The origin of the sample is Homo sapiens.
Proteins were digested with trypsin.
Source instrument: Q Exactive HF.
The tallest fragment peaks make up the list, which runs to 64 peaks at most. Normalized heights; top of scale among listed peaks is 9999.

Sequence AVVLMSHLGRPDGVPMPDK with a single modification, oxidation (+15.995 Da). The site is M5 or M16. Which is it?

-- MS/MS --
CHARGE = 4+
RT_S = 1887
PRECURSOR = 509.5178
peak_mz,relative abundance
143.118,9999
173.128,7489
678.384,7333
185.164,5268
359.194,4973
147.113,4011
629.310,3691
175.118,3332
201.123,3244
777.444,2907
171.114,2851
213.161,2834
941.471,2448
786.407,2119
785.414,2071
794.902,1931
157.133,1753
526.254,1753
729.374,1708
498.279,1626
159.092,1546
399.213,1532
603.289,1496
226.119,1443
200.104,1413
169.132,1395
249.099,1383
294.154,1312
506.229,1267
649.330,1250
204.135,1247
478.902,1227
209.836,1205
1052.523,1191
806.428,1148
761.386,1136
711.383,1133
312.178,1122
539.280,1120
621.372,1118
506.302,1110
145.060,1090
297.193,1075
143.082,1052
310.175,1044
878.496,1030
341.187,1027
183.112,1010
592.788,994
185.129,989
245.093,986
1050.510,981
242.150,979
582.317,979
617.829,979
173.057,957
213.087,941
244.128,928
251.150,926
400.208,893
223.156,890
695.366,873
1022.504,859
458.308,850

The ion evidence from y4 at 506.229, y5 at 603.289 and y12^2+ at 649.330 matches a modified M16 and not a modification on M5. The modification is assigned to M16: AVVLMSHLGRPDGVPM[Oxidation]PDK.

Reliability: 99%
Annotated peaks: a2 143.118, y1 147.113, b2 171.114, y2-H2O 244.128, y3-H2O 341.187, y3 359.194, y13^3+ 478.902, y4 506.229, y5-CH4SO 539.280, y11^2+ 592.788, y5 603.289, y12^2+ 649.330, y14^2+ 761.386